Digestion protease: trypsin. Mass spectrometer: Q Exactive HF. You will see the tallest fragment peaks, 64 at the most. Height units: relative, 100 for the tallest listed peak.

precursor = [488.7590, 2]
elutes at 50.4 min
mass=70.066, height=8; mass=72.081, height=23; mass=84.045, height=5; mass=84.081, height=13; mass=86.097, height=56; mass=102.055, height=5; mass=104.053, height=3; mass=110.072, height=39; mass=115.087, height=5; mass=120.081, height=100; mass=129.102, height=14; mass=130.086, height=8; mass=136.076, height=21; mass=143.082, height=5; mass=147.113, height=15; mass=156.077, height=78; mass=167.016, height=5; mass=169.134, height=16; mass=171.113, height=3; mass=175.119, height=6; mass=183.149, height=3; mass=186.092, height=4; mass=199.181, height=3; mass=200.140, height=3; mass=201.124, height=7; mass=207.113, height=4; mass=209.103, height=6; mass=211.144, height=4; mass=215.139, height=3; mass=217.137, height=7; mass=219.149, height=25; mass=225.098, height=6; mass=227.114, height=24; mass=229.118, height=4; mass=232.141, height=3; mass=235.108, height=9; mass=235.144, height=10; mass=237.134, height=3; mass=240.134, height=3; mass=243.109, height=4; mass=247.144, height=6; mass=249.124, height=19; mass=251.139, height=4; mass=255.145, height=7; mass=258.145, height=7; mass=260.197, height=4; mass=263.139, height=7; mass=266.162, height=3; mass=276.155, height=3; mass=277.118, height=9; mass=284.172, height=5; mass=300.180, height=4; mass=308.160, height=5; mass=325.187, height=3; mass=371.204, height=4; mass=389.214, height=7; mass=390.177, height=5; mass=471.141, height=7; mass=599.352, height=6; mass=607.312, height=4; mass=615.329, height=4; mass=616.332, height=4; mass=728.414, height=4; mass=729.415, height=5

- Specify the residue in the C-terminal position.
  It is lysine (K).

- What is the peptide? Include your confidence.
  FETPINQK
Confidence: 95%
Alternative assignments: none

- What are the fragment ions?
  70.066 is imm P; 84.045 is imm E-H2O; 84.081 is imm K-NH3; 86.097 is imm L/I; 102.055 is imm E; 120.081 is imm F; 129.102 is y1-H2O+; 130.086 is y1-NH3+; 147.113 is y1+; 249.124 is a2+; 258.145 is y2-NH3+; 277.118 is b2+; 300.180 is y5++; 325.187 is int PIN; 371.204 is y3-H2O+; 389.214 is y3+; 599.352 is y5+

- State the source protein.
  Processive diacylglycerol beta-glucosyltransferase (ugtP, Q99V75), residues 183 to 190.

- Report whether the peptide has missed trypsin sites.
  There are none.